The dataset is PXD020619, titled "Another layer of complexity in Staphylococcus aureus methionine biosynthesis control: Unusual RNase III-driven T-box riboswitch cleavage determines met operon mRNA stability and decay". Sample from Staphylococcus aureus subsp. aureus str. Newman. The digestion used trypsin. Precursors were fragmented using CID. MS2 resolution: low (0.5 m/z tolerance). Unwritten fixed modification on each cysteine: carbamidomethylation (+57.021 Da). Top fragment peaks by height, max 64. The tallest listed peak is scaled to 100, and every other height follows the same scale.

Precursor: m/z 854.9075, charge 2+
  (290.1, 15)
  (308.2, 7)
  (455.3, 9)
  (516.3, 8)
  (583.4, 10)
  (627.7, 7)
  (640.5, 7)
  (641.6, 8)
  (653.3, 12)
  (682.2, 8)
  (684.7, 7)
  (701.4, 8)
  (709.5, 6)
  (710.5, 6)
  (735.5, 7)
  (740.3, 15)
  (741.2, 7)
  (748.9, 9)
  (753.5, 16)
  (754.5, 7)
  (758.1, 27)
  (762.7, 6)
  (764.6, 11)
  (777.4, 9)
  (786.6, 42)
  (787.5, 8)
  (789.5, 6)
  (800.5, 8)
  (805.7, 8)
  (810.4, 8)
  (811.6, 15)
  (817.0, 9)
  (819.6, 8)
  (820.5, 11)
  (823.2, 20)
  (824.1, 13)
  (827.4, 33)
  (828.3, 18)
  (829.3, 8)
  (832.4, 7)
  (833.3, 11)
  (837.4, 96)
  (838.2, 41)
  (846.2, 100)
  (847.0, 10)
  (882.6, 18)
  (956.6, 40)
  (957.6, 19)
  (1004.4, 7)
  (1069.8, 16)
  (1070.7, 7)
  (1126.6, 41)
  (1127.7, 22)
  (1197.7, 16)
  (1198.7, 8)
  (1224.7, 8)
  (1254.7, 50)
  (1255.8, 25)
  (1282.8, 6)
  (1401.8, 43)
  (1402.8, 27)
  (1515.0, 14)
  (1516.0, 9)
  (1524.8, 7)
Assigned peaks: 516.3 y4, 653.3 y5 +H, 740.3 y6 +S, 827.4 y7 +S, 956.6 y8 +E, 1069.8 y9 +I, 1126.6 y10 +G, 1197.7 y11 +A, 1254.7 y12 +G, 1401.8 y13 +F, 701.4 y13²⁺, 1515.0 y14 +L, 758.1 y14²⁺, 786.6 y15²⁺ +G, 308.2 b3 +HGL, 455.3 b4 +F, 583.4 b6 +GA, 640.5 b7 +G, 753.5 b8 +I, 882.6 b9 +E, 1524.8 b15, 810.4 y7-NH3, 290.1 b3-H2O, 735.5 b8-H2O, 846.2 precursor-H2O²⁺, 741.2 y6+i, 754.5 b8+i, 828.3 y7+i, 957.6 y8+i, 1070.7 y9+i, 1127.7 y10+i, 1198.7 y11+i, 1255.8 y12+i, 1402.8 y13+i, 1516.0 y14+i
Candidate: HGLFGAGIESSHAMER(+10.01)
Certainty: 99%
Calculated monoisotopic mass: 1707.8027 Da
Precursor error: -1.3 ppm
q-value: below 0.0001
Protein's organism: Staphylococcus aureus